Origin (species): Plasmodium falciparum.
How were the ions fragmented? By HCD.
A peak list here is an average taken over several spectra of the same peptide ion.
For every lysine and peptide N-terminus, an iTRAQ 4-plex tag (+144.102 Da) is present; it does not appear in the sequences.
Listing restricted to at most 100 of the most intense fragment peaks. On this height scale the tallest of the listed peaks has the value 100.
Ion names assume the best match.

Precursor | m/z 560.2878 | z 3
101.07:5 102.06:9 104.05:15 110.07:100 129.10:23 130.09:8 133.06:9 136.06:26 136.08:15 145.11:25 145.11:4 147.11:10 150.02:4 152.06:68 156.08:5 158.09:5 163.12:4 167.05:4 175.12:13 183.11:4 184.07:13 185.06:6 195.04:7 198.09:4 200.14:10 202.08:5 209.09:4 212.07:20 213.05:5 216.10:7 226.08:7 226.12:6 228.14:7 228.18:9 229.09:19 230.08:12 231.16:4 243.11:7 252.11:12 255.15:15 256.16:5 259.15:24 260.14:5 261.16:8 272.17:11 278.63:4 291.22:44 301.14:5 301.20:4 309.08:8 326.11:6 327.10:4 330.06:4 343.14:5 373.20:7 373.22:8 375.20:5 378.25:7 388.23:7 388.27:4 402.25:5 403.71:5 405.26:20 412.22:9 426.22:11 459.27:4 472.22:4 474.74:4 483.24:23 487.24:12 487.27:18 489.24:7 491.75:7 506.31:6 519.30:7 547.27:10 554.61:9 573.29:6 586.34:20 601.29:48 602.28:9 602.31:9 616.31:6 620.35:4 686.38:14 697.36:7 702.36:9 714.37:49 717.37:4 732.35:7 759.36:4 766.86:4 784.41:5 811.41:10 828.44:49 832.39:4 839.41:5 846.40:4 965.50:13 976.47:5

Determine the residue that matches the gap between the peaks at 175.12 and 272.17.
The observed gap, 97.05, agrees with the residue mass of proline (P), 97.05.

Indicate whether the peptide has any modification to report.
No reportable modification.

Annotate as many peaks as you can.
110.07 immonium H, 828.44 y7, 714.37 b5, 601.29 b4, 145.11 whole tag, 259.15 b1, 483.24 b7++, 586.34 y5, 229.09 internal-NN, 487.27 y4, 255.15 y2-NH3, 686.38 a5, 175.12 y1, 487.24 b3, 252.11 internal-HN, 272.17 y2, 426.22 b6++, 200.14 internal-NL-CO, 547.27 b8++, 811.41 y7-NH3, 412.22 internal-VNTP, 602.28 b4 isotope, 702.36 y12-NH3++, 554.61 precursor-NH3+++, 373.22 y3, 243.11 internal-NQ, 228.14 internal-NL, 373.20 b2, 216.10 internal-NT, 573.29 a4, 343.14 internal-NNN, 101.07 immonium Q, 158.09 y1-NH3, 198.09 internal-NT-H2O, 231.16 a1

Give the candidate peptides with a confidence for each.
NNNNLHNQVNTPR - 0.99

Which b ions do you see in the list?
b1, b2, b3, b4, b5, b6, b7 and b8.